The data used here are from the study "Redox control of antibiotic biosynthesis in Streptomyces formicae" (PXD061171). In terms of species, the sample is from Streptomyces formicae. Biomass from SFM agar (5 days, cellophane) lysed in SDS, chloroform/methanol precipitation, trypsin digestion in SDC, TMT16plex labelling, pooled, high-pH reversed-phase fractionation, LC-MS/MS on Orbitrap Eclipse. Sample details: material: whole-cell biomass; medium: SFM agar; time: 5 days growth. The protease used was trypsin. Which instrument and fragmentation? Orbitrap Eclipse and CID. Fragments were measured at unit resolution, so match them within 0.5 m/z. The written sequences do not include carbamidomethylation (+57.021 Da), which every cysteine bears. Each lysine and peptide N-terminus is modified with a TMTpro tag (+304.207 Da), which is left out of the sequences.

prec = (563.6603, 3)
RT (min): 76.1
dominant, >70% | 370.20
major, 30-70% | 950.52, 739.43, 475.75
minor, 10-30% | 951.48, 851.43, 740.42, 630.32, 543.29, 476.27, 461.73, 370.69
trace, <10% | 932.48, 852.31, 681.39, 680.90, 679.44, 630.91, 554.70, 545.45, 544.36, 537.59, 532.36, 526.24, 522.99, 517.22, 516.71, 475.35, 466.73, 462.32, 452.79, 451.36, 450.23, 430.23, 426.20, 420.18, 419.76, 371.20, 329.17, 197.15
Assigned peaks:
* 329.17 = y3 +PGR
* 430.23 = y4 +T
* 543.29 = y5 +I
* 739.43 = y7 +PV
* 370.20 = y7^2
* 419.76 = y8^2 +V
* 532.36 = b2 +QV
* 679.44 = b3 +F
* 851.43 = b5 +DG
* 950.52 = b6 +V
* 475.75 = b6^2
* 630.32 = b9^2 +PVI
* 680.90 = b10^2 +T
* 526.24 = y5-NH3
* 932.48 = b6-H2O
* 466.73 = b6-H2O^2
* 544.36 = y5 iso1
* 740.42 = y7 iso1
* 852.31 = b5 iso1
* 951.48 = b6 iso1
Top hit: QVFDGVPVITPGR
Estimated confidence: very high, 99%
Alternatives: nothing close
Elemental formula: C71[13C]7H126N18[15N]2O21 | Theoretical neutral mass: 1687.9582 Da | Precursor mass error: +0.5 ppm